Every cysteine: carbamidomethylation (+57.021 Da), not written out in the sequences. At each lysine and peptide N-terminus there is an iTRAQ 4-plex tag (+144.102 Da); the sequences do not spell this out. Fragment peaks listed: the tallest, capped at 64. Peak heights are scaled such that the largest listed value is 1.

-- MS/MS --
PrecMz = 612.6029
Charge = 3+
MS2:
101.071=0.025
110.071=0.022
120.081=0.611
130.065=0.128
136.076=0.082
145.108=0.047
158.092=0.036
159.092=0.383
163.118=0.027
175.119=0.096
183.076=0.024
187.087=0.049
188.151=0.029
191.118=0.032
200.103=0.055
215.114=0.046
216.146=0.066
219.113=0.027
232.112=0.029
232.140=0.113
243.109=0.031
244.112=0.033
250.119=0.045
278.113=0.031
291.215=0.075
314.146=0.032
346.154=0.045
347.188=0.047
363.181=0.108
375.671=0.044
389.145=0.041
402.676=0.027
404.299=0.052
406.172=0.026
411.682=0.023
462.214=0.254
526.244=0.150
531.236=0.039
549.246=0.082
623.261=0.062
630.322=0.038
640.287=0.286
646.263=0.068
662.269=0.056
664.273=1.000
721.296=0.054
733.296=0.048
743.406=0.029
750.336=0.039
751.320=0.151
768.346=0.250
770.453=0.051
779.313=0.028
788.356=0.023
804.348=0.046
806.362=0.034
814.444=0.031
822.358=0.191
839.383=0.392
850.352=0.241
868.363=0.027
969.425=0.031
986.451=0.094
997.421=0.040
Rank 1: AMDSDWFAQNYMGR - firm, 99%
Modifications: only the fixed ones | Monoisotopic mass: 1834.7889 Da | Precursor mass error: -1.1 ppm | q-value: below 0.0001 | Residues the ladder does not order: none
Assigned peaks:
b5: 664.273
imm F: 120.081
y7: 839.383
imm W: 159.092
y5: 640.287
b3: 462.214
y6: 768.346
b6: 850.352
y7-NH3: 822.358
y6-NH3: 751.320
y4: 526.244
y2: 232.140
y3: 363.181
y1: 175.119
y8: 986.451
imm Y: 136.076
b4: 549.246
b5-H2O: 646.263
b1: 216.146
y5-NH3: 623.261
int(AQ): 200.103
tag ion: 145.108
b2: 347.188
y2-NH3: 215.114
int(NY-CO): 250.119
y3-NH3: 346.154
int(SDW): 389.145
b7: 997.421
b4-H2O: 531.236
y1-NH3: 158.092
int(FA-CO): 191.118
int(AQN): 314.146
int(NY): 278.113
y8-NH3: 969.425
int(QN): 243.109
a1: 188.151
int(FA): 219.113
int(QNY): 406.172
imm Q: 101.071
y7-NH3 2+: 411.682

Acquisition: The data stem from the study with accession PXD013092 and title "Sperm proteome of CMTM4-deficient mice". The sample was taken from Mus musculus. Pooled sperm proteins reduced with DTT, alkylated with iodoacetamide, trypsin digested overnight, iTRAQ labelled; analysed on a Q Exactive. Sample details: material: sperm; itraq mix: Cmtm4 knockout and wild type. Proteins were cut into peptides with trypsin. Instrument: Q Exactive.